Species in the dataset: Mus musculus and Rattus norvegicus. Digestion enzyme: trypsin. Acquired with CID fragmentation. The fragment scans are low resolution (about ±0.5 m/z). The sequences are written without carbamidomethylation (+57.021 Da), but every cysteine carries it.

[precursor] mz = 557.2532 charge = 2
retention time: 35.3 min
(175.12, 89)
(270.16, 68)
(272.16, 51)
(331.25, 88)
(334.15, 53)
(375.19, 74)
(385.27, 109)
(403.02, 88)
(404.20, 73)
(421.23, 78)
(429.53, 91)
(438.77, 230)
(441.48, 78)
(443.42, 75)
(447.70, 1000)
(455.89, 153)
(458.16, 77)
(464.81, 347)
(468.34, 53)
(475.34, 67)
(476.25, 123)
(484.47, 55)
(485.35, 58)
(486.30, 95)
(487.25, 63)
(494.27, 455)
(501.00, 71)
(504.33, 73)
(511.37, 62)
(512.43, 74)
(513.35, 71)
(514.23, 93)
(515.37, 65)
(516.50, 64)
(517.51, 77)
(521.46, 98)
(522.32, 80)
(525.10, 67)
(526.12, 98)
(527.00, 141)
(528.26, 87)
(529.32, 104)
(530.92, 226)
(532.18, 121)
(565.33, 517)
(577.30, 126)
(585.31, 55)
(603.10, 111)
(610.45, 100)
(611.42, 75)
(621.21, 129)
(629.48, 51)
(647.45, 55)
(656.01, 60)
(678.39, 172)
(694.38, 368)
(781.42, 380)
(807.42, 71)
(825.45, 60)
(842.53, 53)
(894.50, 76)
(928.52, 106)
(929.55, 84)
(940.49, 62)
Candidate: unidentified
Observed mass: 1112.492 Da